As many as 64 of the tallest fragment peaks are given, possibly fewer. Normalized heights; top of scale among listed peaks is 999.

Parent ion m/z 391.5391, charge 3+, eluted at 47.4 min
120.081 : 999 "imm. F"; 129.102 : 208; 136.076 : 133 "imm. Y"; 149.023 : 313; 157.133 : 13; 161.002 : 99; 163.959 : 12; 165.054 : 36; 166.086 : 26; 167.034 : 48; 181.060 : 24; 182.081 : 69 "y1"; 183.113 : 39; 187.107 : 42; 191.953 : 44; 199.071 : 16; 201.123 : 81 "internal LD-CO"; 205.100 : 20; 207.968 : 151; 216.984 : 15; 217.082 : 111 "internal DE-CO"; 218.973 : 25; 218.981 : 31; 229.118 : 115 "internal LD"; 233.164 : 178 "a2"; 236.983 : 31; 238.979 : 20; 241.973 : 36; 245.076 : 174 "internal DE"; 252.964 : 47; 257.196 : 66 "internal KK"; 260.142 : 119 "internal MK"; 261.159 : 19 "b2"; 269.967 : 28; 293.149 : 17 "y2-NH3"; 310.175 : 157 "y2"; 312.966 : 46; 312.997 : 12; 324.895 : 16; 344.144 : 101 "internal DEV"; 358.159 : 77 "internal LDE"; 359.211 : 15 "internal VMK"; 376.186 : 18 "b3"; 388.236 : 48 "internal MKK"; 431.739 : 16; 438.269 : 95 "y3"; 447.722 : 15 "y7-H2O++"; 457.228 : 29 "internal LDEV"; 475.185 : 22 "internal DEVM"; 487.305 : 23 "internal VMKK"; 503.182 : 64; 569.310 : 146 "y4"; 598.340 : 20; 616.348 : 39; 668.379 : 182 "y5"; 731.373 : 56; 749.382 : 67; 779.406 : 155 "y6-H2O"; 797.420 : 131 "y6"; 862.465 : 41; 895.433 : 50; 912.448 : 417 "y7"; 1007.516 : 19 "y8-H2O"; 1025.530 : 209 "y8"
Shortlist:
- FLDEVMKKY (confidence 99%)
PTMs: none
Elemental formula: C55H85N11O15S
Monoisotopic mass: 1171.5947 Da
Mass error: +0.6 ppm
Bond coverage: 8 of 8
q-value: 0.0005
Protein: Sentrin-specific protease 5 (SENP5, Q96HI0)
Position in protein: 506-514
Taxon: Homo sapiens
Neutral mass: 1171.595 Da

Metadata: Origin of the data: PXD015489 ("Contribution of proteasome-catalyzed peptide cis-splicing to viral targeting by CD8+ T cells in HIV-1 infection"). Species: Homo sapiens. Experimental condition: strain: C8166; material: T cell line cells; treatment: uninfected; extract: HLA class I-bound peptides (W6/32 immunoprecipitation). Digestion protocol: none (no protease). These spectra were measured on Orbitrap Fusion Lumos.